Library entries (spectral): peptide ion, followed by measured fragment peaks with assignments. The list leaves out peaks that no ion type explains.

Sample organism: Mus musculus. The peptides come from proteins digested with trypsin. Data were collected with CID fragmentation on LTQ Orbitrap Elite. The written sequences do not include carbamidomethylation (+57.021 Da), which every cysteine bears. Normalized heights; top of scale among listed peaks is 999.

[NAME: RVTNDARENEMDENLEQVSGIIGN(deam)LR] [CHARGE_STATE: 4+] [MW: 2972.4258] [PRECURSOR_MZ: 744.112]
   mass/charge             RA          label
       288.203            193            y2+
       403.230            193            y3+
       415.740             27           y8++
       442.242             28        y4-H2O+
       460.251            645            y4+
       573.335            391            y5+
       586.293             20            b5+
       596.604             29         b15+++
       639.619             58         b16+++
       682.303            107         b17+++
       686.419             85            y6+
       715.327            404         b18+++
       780.838             20          b13++
       801.038            442         b21+++
       812.460             19        y8-H2O+
       830.474            316            y8+
       837.857             37          b14++
       838.734            575         b22+++
       839.068            999     b22+++ 13C
       857.747            228         b23+++
       894.400             95          b15++
       929.548             40            y9+
       933.780            106         b25+++
       958.924            103          b16++
      1022.950            151          b17++
      1057.600             24           y10+
      1072.479             66          b18++
      1144.522            114          b20++
      1201.062             93          b21++
Confidence: 99%

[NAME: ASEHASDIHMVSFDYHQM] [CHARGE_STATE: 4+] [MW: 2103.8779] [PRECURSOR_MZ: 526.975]
   mass/charge             RA          label
       263.102             83    FD internal
       289.623            121           y4++
       347.136            310           y5++
       350.134            115   SFD internal
       393.514             55         b11+++
       415.175            134            y3+
       420.671            189           y6++
       422.525            103         b12+++
       509.889            649         b14+++
       540.230             53          b10++
       561.211             72        y4-NH3+
       578.239            770            y4+
       589.766            336          b11++
       624.276            480      b12-H2O++
       633.281            999          b12++
       649.608             58         y16+++
       649.943            126     y16+++ 13C
       652.616            249         b17+++
       652.949            362     b17+++ 13C
       675.259             50        y5-H2O+
       678.621             53         y17+++
       678.958             77     y17+++ 13C
       693.265            664            y5+
       697.811            329      b13-H2O++
       706.816            248          b13++
       764.329            306          b14++
       840.329             49            y6+
Confidence: 99%